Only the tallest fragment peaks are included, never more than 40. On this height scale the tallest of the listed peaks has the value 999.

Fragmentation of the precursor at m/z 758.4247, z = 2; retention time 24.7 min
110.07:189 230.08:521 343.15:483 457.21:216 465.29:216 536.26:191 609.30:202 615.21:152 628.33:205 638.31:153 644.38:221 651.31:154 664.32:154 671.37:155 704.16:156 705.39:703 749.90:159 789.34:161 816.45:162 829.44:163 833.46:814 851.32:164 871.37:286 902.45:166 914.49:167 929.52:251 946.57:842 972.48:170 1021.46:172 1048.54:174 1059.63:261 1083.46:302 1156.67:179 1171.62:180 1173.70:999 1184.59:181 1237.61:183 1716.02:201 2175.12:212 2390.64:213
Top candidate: NDINILKCGSIRLG
Confidence in the match: highly likely
Modified residues: none
Calculated monoisotopic mass: 1514.8239 Da
Precursor mass error: +7.2 ppm
Intensity explained: 50%
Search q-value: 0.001
From protein: Golgi apparatus protein 1 (GLG1, Q92896)
Protein positions: 243-256
Precursor neutral mass: 1514.835 Da
Stretches of unproven order: N1-D2, G9-I11, R12-G14
Ions assigned:
110.07 189 unknown
230.08 521 b2
343.15 483 unknown
457.21 216 b4
465.29 216 unknown
536.26 191 unknown
609.30 202 unknown
615.21 152 unknown
628.33 205 unknown
638.31 153 unknown
644.38 221 unknown
651.31 154 unknown
664.32 154 unknown
671.37 155 unknown
704.16 156 unknown
705.39 703 y7
749.90 159 precursor-17(2+)
789.34 161 unknown
816.45 162 y8-17
829.44 163 unknown
833.46 814 y8
851.32 164 unknown
871.37 286 unknown
902.45 166 unknown
914.49 167 b8
929.52 251 y9-17
946.57 842 y9
972.48 170 unknown
1021.46 172 unknown
1048.54 174 unknown
1059.63 261 y10
1083.46 302 unknown
1156.67 179 y11-17
1171.62 180 b11
1173.70 999 y11
1184.59 181 unknown
1237.61 183 unknown
1716.02 201 unknown
2175.12 212 unknown
2390.64 213 unknown

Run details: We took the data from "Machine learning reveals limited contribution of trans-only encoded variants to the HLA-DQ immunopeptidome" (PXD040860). The sample was sourced from Homo sapiens. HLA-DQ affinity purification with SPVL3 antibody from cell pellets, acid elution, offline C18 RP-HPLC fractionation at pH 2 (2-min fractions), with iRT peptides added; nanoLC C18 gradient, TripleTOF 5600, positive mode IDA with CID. The sample: run type: fraction series; strain: IHW09093; material: HLA-homozygous B lymphoblastoid cells; medium: RPMI with 15% fetal bovine serum and sodium pyruvate; extract: HLA-DQ-bound peptides (SPVL3 antibody affinity eluate); fraction: RP-HPLC fraction 23. Prep note: protease digestion skipped. Data were collected on TripleTOF 5600.